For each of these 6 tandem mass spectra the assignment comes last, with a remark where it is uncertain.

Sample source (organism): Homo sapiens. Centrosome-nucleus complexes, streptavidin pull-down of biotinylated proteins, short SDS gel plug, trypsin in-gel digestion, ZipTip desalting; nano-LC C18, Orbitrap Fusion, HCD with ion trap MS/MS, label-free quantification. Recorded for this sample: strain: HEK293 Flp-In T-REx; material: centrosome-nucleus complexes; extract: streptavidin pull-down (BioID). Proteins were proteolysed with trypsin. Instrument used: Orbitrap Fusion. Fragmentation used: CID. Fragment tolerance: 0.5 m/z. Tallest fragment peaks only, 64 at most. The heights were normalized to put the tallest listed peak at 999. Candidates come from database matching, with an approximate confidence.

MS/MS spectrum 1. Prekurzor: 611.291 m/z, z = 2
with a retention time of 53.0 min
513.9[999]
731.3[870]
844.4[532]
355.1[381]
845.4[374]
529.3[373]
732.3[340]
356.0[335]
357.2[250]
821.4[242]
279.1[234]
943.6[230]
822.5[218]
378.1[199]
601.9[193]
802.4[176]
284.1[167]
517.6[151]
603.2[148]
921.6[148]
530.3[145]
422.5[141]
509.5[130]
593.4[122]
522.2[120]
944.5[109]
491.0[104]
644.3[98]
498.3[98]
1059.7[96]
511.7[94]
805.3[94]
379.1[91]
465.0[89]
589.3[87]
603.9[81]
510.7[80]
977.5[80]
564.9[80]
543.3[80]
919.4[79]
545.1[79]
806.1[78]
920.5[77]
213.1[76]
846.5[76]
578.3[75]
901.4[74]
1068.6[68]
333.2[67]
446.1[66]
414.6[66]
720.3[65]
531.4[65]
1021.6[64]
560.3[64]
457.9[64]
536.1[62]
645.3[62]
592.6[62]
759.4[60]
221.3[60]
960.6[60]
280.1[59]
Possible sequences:
* YDVLSDPQER | secure, 99%
Mods: none | Calculated mass: 1220.5673 Da | Backbone bonds with an ion: 5 of 9 | Source protein: DnaJ homolog subfamily C member 21 (DNAJC21, Q5F1R6) | Position in protein: 53-62 | Neutral mass: 1220.567 Da | Order not shown by the fragments: Y1-D2, P7-R10
Assignments: 529.3 -> y4; 644.3 -> y5; 731.3 -> y6; 844.4 -> y7; 943.6 -> y8; 279.1 -> b2; 378.1 -> b3; 578.3 -> b5; 560.3 -> b5-H2O; 901.4 -> b8-NH3; 530.3 -> y4 isotope; 732.3 -> y6 isotope; 944.5 -> y8 isotope

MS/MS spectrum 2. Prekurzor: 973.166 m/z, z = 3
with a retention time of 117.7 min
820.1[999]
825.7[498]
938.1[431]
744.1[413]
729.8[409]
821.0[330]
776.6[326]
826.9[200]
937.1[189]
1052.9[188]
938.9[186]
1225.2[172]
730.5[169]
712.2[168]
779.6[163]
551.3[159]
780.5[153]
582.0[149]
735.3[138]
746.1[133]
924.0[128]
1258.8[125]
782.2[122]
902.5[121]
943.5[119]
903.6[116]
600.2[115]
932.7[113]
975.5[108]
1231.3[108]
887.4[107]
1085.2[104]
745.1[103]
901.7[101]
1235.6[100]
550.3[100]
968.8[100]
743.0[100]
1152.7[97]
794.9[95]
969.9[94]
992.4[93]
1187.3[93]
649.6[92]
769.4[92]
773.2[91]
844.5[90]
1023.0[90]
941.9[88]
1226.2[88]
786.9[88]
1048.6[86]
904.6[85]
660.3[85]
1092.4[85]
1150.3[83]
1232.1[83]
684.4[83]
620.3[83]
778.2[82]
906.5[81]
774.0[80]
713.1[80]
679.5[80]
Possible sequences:
* APGAGRLDLGSGGRAPVGTGTAPGGGPGSGVDAK | outside chance, 25%
* SLGRGEFRLLHYAGEVTYSVTGFLDK as its M+2 isotope | outside chance, 10%
More than one sequence is compatible with the scan.
Neutral mass: 2916.476 Da
Assignments (top candidate): 730.5 -> y8; 844.5 -> y10; 743.0 -> y18^2+; 769.4 -> y9-H2O

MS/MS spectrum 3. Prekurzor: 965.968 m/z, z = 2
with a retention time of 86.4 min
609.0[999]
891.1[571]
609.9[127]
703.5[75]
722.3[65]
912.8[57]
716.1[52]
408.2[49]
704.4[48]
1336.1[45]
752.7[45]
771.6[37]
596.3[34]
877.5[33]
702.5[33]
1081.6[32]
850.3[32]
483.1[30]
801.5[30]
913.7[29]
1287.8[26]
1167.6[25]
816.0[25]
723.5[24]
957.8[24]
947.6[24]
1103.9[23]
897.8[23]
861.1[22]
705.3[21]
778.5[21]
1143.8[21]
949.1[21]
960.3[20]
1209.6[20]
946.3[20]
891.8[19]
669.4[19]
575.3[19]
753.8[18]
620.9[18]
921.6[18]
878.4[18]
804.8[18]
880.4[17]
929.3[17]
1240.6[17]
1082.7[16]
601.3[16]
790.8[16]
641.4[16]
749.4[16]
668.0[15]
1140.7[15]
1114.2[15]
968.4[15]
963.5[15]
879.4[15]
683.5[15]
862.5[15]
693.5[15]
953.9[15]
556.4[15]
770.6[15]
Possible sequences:
* GAGNPQASTLALQSNITQC[Carbamidomethyl] | probable, 90%
Mods: carbamidomethylation on C19 | Calculated mass: 1929.9214 Da | Backbone bonds with an ion: 4 of 18 | Source protein: Treacle protein (TCOF1, Q13428) | Position in protein: 1280-1298 | Neutral mass: 1929.921 Da | Order not shown by the fragments: G1-A7, S8-L12, S14-I16, T17-C19
Assignments: 408.2 -> y3; 722.3 -> y6; 850.3 -> y7; 596.3 -> b7; 1081.6 -> b12; 1209.6 -> b13; 723.5 -> y6 isotope; 1082.7 -> b12 isotope

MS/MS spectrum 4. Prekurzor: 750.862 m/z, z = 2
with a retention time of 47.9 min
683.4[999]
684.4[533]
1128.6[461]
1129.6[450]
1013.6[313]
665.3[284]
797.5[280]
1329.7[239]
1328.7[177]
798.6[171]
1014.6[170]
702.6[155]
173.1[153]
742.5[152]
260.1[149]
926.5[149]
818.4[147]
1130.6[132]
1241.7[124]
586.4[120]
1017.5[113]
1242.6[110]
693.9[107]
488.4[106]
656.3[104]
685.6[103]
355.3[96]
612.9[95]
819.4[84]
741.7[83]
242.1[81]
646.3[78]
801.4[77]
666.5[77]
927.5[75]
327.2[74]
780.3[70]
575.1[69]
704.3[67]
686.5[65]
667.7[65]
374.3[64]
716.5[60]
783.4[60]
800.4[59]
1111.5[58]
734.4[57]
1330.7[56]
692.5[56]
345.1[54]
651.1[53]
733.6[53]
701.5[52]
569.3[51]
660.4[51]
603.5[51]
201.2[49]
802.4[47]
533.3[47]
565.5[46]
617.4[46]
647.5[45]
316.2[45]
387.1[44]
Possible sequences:
* TASIDSENPPDLNK | secure, 99%
Mods: none | Calculated mass: 1499.7104 Da | Backbone bonds with an ion: 9 of 13 | Source protein: DNA-dependent protein kinase catalytic subunit (PRKDC, P78527) | Position in protein: 3016-3029 | Neutral mass: 1499.709 Da | Order not shown by the fragments: T1-A2, P10-D11, L12-K14
Assignments: 374.3 -> y3; 586.4 -> y5; 683.4 -> y6; 797.5 -> y7; 926.5 -> y8; 1013.6 -> y9; 1128.6 -> y10; 1241.7 -> y11; 1328.7 -> y12; 173.1 -> b2; 260.1 -> b3; 488.4 -> b5; 704.3 -> b7; 818.4 -> b8; 569.3 -> y5-NH3; 780.3 -> y7-NH3; 1111.5 -> y10-NH3; 242.1 -> b3-H2O; 355.3 -> b4-H2O; 800.4 -> b8-H2O; 801.4 -> b8-NH3; 741.7 -> prec-H2O^2+; 684.4 -> y6 isotope; 798.6 -> y7 isotope; 802.4 -> b8-NH3 isotope; 819.4 -> b8 isotope; 927.5 -> y8 isotope; 1014.6 -> y9 isotope; 1242.6 -> y11 isotope

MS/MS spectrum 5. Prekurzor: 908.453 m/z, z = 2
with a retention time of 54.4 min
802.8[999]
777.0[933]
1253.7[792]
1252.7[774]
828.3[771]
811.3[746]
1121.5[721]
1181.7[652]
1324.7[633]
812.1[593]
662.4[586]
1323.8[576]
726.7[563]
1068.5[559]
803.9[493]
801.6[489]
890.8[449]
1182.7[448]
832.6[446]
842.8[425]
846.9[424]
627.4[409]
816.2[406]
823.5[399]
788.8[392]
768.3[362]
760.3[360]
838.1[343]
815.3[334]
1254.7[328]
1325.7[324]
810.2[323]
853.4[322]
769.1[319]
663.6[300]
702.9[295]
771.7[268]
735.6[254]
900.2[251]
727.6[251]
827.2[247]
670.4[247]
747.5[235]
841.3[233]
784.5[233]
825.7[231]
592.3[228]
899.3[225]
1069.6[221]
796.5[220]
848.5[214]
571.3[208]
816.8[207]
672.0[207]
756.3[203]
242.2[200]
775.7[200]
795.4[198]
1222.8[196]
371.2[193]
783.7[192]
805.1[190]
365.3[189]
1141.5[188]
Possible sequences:
* AQIQQFHSQIAAQTSAS | outside chance, 25%
Neutral mass: 1814.891 Da
Assignments: 365.3 -> y4; 853.4 -> b7; 1068.5 -> b9; 1181.7 -> b10; 1252.7 -> b11; 1323.8 -> b12; 825.7 -> a7; 899.3 -> prec-H2O^2+; 1069.6 -> b9 isotope; 1182.7 -> b10 isotope

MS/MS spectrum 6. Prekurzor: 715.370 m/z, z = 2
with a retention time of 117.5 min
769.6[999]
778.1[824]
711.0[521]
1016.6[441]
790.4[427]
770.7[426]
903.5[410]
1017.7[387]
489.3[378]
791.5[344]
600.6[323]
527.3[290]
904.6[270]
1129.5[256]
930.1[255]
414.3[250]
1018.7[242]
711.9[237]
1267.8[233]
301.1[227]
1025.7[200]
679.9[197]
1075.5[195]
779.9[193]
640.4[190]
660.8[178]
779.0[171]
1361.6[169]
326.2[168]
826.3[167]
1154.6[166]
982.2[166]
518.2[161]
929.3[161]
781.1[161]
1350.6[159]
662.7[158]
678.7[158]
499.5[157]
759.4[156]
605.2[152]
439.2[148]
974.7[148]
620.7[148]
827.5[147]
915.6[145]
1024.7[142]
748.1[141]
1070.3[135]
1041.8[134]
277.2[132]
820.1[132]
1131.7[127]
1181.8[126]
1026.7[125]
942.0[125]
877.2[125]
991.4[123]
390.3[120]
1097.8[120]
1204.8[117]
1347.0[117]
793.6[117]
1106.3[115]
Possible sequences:
* N[Deamidated]GQILLWDPSTGK | probable, 95%
Mods: deamidation on N1 | Calculated mass: 1428.7249 Da | Backbone bonds with an ion: 5 of 12 | Source protein: Notchless protein homolog 1 (NLE1, Q9NVX2) | Position in protein: 177-189 | Neutral mass: 1428.725 Da | Order not shown by the fragments: N1-Q3, W7-D8, P9-K13
Assignments: 489.3 -> y5; 790.4 -> y7; 903.5 -> y8; 1016.6 -> y9; 1129.5 -> y10; 301.1 -> b3; 414.3 -> b4; 527.3 -> b5; 640.4 -> b6; 904.6 -> y8 isotope